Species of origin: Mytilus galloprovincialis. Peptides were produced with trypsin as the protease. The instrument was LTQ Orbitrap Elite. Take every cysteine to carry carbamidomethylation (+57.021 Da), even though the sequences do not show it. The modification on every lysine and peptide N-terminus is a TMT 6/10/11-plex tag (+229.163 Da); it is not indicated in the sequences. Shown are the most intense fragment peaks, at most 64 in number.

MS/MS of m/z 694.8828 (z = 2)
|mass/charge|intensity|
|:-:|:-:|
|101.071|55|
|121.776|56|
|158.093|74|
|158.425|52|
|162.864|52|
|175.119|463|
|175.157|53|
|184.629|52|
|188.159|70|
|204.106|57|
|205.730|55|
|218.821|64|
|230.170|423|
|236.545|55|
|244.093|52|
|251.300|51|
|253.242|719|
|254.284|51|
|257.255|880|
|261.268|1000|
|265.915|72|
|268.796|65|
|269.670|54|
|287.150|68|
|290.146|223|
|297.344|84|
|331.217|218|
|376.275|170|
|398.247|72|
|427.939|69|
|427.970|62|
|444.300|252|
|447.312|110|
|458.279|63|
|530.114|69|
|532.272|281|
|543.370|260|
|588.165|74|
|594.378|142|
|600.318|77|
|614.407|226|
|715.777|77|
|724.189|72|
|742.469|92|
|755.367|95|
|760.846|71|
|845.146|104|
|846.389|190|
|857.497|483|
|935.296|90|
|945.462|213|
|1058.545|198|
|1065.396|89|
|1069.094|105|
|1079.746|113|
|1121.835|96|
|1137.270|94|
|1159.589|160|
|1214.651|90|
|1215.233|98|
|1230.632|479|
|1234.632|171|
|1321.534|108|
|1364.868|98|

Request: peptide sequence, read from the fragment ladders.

Precursor: m/z 694.8828; charge: 2+; neutral mass: 1387.751 Da.

y series (read from the C-terminus; start 19.018, water plus a proton):
y1 175.119: +156.101 = R
y2 290.146: +115.027 = D
y4 532.272: +242.126 = a mass that would fit E + L/I
y? 846.389: +314.117 = a stretch of undetermined residues
y? 945.462: +99.073 = V
y? 1058.545: +113.083 = L/I
Delta (MH+ - last y): 330.21 = T with the terminal +229.16

The b-ion series, read from the N-terminus, with a start of 1.007 (one proton):
b1 331.217: +330.210 = T with the terminal +229.16
b2 444.300: +113.083 = L/I
b3 543.370: +99.070 = V
b4 614.407: +71.037 = A
b5 742.469: +128.062 = Q
b6 857.497: +115.028 = D
b? 1214.651: +357.154 = a stretch of undetermined residues
Subtracting water and the last b ion from MH+: 156.10 = R

These singly charged ions give only part of the sequence: TLVAQD[gap 242.126]DR. Leu and Ile weigh the same, so both are written L.

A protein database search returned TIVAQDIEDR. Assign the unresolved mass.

Gap 242.126 -> IE (242.127)
Total: 1387.751 Da calculated, 1387.751 Da from the precursor.

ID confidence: very strong, 99%
Peak identities: {"immonium Q": 101.07, "y1-NH3": 158.09, "y1": 175.12, "cleaved tag": 230.17, "y2": 290.15, "b1": 331.22, "b2": 444.30, "y4": 532.27, "b3": 543.37, "b4": 614.41, "b5": 742.47, "y7": 846.39, "b6": 857.50, "y8": 945.46, "y9": 1058.55, "b9": 1214.65}